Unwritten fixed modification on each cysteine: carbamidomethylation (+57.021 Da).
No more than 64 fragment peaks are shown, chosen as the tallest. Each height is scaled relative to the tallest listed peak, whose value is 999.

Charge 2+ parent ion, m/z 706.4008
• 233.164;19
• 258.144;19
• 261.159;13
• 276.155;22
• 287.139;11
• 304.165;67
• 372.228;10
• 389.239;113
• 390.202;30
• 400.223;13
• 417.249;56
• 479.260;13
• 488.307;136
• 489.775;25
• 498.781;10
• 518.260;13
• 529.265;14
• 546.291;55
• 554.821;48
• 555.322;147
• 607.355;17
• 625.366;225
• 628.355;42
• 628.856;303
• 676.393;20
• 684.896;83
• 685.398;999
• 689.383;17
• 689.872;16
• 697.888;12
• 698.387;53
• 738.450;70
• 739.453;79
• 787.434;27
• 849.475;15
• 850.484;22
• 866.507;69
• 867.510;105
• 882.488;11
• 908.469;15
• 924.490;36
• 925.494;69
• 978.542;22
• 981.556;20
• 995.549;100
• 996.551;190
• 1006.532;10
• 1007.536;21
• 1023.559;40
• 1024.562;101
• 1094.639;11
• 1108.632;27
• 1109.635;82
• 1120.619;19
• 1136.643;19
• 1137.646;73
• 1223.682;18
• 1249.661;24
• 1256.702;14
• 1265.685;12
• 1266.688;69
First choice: (carb)-LFLEQIHVLEK 75% or none of these 25%
Fragment annotation:
| m/z | ion |
|---|---|
| 276.155 | y2 |
| 389.239 | y3 |
| 488.307 | y4 |
| 625.366 | y5 |
| 738.450 | y6 |
| 866.507 | y7 |
| 995.549 | y8 |
| 1108.632 | y9 |
| 554.821 | y9 2+ |
| 628.355 | y10 2+ |
| 304.165 | b2 |
| 417.249 | b3 |
| 546.291 | b4 |
| 787.434 | b6 |
| 924.490 | b7 |
| 1023.559 | b8 |
| 1136.643 | b9 |
| 1265.685 | b10 |
| 258.144 | y2-H2O |
| 607.355 | y5-H2O |
| 849.475 | y7-NH3 |
| 1006.532 | b8-NH3 |
| 697.888 | precursor-NH3 2+ |
| 390.202 | int FLE |
| 479.260 | int HVLE |
| 518.260 | int FLEQ |

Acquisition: Proteolysis: trypsin. The peptide ions were fragmented by CID; the mass spectrometer was LTQ Orbitrap.